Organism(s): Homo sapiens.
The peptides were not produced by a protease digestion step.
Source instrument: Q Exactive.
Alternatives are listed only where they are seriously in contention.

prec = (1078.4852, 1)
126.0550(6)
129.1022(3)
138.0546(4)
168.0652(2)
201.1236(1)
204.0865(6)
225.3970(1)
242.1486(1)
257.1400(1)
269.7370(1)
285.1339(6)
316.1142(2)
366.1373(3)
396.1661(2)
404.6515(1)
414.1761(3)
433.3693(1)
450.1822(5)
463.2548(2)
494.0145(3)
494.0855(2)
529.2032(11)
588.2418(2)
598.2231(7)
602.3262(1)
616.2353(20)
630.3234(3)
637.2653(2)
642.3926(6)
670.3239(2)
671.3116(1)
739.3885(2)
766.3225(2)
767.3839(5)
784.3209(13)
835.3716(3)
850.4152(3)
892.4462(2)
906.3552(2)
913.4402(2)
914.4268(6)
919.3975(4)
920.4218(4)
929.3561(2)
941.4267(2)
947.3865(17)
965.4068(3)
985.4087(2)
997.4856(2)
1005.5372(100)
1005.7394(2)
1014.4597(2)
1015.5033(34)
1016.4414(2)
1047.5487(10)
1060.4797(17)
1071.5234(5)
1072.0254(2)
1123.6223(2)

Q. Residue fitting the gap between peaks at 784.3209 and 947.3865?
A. The interval measures 163.0656 and matches tyrosine (Y), residue mass 163.0633.

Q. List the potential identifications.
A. HFEDSPAYL (confidence 99%)

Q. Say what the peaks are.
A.
- 463.2548: y4
- 941.4267: y8
- 285.1339: b2
- 414.1761: b3
- 529.2032: b4
- 616.2353: b5
- 784.3209: b7
- 947.3865: b8
- 598.2231: b5-H2O
- 257.1400: a2
- 588.2418: a5
- 919.3975: a8
- 1060.4797: prec-H2O

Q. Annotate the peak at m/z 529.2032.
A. m/z 529.2032 represents b4, namely the first 4 residues (HFED), charge 1+.

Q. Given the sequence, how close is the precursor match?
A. m/z (calc) = 1078.4840; error = +1.1 ppm.